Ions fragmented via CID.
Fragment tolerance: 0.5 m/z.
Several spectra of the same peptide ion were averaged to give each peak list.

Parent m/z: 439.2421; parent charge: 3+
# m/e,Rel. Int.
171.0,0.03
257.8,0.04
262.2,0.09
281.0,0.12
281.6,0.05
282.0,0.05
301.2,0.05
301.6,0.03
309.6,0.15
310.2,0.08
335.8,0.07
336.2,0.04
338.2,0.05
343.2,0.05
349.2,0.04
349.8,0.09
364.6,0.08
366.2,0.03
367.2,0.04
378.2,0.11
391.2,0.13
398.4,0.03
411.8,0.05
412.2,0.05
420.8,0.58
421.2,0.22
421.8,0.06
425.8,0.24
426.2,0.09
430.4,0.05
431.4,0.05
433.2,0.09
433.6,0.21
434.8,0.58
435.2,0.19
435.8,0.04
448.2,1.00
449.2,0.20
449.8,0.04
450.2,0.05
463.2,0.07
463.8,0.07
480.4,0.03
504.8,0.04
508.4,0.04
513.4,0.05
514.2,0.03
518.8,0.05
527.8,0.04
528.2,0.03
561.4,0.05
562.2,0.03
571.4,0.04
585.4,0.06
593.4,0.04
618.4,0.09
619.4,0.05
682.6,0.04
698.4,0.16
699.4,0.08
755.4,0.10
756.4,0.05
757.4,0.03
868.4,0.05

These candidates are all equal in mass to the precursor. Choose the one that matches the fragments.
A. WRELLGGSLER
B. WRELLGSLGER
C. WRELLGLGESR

C

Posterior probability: 99%
Marked peaks:
y2	262.2
y5(2+)	281.0
y6(2+)	309.6
b2	343.2
b5(2+)	349.8
y7(2+)	366.2
b6(2+)	378.2
y3	391.2
b7-18(2+)	425.8
parent-18(3+)	433.6
b7(2+)	434.8
y4	448.2
y4+i	449.2
b9(2+)	527.8
y5	561.4
b10(2+)	571.4
b4	585.4
y6	618.4
y6+i	619.4
b5	698.4
b5+i	699.4
b6	755.4
b6+i	756.4